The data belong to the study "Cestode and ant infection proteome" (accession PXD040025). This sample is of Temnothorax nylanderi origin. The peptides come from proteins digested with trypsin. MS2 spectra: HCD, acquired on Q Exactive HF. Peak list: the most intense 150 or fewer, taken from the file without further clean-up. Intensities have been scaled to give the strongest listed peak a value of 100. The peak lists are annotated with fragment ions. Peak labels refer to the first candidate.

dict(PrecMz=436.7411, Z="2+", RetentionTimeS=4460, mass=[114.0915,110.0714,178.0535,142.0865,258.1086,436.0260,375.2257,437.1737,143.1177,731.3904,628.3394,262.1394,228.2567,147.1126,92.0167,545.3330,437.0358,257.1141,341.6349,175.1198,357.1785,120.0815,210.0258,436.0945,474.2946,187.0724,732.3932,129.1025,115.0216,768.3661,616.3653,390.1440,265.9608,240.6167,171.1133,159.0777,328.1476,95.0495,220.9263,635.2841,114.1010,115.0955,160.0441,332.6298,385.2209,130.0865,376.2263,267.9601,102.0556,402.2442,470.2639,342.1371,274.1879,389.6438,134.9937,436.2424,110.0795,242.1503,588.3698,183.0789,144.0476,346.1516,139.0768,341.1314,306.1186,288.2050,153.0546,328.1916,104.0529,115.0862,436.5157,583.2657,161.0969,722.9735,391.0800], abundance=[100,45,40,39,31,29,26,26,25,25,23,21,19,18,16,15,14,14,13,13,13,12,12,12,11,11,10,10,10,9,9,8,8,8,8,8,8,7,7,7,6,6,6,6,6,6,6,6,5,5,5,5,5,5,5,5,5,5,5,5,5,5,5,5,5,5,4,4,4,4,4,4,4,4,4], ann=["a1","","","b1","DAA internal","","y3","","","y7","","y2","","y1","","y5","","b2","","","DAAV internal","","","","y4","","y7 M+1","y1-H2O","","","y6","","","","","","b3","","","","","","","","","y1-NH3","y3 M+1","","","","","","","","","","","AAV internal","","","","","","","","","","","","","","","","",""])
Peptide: (+42.01)-VDAAVLDK (prob. 99%)
PTMs: acetylation on the N-terminus
Elemental formula: C38H65N9O14
Calculated mass: 871.4651 Da
Explained intensity: 40%
Order not shown by the fragments: none